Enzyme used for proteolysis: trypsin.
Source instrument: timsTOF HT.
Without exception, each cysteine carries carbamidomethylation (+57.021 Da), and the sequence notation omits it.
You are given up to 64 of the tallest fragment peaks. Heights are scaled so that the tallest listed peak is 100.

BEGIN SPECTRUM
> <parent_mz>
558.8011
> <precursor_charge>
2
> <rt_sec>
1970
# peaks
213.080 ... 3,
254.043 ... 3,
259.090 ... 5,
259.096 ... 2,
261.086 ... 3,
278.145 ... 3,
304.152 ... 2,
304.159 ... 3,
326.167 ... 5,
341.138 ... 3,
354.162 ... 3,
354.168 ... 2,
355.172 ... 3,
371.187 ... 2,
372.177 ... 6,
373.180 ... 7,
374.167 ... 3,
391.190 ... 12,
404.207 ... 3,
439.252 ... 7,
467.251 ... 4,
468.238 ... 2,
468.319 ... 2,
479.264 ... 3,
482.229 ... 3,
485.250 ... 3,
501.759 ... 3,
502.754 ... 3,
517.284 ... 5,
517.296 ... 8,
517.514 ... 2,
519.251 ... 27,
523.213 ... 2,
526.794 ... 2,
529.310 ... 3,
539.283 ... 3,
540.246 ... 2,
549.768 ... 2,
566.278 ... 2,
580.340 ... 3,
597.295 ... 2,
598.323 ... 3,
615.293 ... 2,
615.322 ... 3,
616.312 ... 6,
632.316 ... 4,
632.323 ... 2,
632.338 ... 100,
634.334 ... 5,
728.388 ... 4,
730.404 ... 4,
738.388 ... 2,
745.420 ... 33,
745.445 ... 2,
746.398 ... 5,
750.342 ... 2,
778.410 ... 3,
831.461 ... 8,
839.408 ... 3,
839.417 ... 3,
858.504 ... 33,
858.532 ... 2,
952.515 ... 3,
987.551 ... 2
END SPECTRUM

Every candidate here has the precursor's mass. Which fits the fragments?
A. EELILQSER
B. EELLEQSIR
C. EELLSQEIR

A
Matched b and y fragment ions: 9 for A, 6 for B and 6 for C.

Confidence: firm, 99%
Ions assigned: 304.159: y2 +ER | 391.190: y3 +S | 519.251: y4 +Q | 632.338: y5 +L | 745.420: y6 +I | 858.504: y7 +L | 987.551: y8 +E | 259.090: b2 +EE | 372.177: b3 +L | 373.180: y3-18 | 374.167: y3-17 | 728.388: y6-17 | 354.168: b3-18 | 467.251: b4-18 | 580.340: b5-18 | 468.319: int. LILQ